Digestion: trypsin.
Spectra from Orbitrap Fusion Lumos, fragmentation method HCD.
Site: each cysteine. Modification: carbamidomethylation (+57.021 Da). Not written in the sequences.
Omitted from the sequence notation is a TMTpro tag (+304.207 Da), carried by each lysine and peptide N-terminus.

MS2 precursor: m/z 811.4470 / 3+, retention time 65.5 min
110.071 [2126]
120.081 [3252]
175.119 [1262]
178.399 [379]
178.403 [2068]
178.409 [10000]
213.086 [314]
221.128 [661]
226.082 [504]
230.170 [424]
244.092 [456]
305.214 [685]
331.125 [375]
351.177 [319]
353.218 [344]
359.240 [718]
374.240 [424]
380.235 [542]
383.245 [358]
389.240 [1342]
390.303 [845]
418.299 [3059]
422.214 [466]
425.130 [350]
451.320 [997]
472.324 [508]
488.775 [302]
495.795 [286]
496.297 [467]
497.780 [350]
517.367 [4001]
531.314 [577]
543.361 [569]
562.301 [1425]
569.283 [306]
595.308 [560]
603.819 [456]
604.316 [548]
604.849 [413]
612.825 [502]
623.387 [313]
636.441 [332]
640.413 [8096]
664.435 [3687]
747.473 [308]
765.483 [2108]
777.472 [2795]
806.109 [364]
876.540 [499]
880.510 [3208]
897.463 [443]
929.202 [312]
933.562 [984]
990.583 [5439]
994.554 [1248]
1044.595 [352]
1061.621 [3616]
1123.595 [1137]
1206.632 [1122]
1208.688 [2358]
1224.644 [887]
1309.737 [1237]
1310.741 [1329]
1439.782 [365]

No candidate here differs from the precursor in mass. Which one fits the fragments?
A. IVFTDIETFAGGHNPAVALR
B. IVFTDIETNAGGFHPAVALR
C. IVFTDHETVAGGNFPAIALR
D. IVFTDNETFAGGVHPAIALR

D
Count of matched b and y ions: 7 for A, 7 for B, 10 for C and 24 for D.

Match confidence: 99%
Peak annotations: 640.41 = y6, 990.58 = y10, 517.37 = b2, 664.44 = b3, 1061.62 = y11, 120.08 = imm. F, 880.51 = b5, 418.30 = b1, 777.47 = y7, 1208.69 = y12, 110.07 = imm. H, 765.48 = b4, 389.24 = y7^2+, 1310.74 = y13 isotope, 175.12 = y1, 994.55 = b6, 1309.74 = y13, 1123.60 = b7, 1206.63 = b8-H2O, 933.56 = y9, 1224.64 = b8, 390.30 = a1, 359.24 = y3, 305.21 = intact tag, 531.31 = y11^2+, 543.36 = y5, 472.32 = y4, 226.08 = int(NE-H2O), 876.54 = y8, 244.09 = int(NE), 604.85 = y12^2+, 331.13 = int(TDN), 1044.60 = y11-NH3, 353.22 = int(PAIA), 636.44 = a3, 351.18 = int(GGVH), 623.39 = y6-NH3, 747.47 = b4-H2O, 495.80 = y10^2+